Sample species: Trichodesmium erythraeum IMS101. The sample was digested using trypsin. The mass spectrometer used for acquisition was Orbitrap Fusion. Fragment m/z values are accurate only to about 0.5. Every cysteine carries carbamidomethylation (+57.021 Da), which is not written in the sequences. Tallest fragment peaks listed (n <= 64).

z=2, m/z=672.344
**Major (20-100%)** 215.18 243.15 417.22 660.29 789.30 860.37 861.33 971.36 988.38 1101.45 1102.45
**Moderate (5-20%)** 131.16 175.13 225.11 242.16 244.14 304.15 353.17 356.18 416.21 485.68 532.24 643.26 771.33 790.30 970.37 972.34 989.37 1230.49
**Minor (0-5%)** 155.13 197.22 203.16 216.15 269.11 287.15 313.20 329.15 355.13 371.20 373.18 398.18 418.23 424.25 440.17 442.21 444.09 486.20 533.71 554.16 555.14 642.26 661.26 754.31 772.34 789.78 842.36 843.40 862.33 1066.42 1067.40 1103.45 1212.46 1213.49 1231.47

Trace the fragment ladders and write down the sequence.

For the precursor at m/z 672.344 in charge state 2+, the neutral mass is 1342.673 Da.

y ions, from the C-terminus, starting at water plus a proton (19.018):
y1 175.13: +156.11 = R
y2 304.15: +129.02 = E
y3 417.22: +113.07 = L/I
y4 532.24: +115.02 = D
y5 660.29: +128.05 = K/Q
y6 789.30: +129.01 = E
y7 860.37: +71.07 = A
y8 988.38: +128.01 = K/Q
y9 1101.45: +113.07 = L/I
y10 1230.49: +129.04 = E
What is left from the last y ion to MH+: 113.19 = L/I

b series (read from the N-terminus; start 1.007, a proton):
b2 243.15: +242.14 = a gap, perhaps E + L/I, or K/Q + N
b3 356.18: +113.03 = L/I
b5 555.14: +198.96 = a gap, perhaps A + K/Q

The spectrum matches IELQAEQDIER, whose calculated mass is 1342.673 Da. The ladders do not distinguish L from I or K from Q.

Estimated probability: 99%
Annotated peaks: y7 at 860.37, b2 at 243.15, y9 at 1101.45, y8 at 988.38, y6 at 789.30, a2 at 215.18, y7 iso1 at 861.33, y8-NH3 at 971.36, y3 at 417.22, y5 at 660.29, y9 iso1 at 1102.45, y1 at 175.13, y8 iso1 at 989.37, y4 at 532.24, y10 at 1230.49, y8-H2O at 970.37, y8-NH3 iso1 at 972.34, b3 at 356.18, b2-H2O at 225.11, y2 at 304.15, y5-NH3 at 643.26, y6-H2O at 771.33, y5 iso1 at 661.26, b5 at 555.14, y10 iso1 at 1231.47, y10-H2O at 1212.46, y7-NH3 at 843.40, y3 iso1 at 418.23, y5-H2O at 642.26, y7-H2O at 842.36, y2-NH3 at 287.15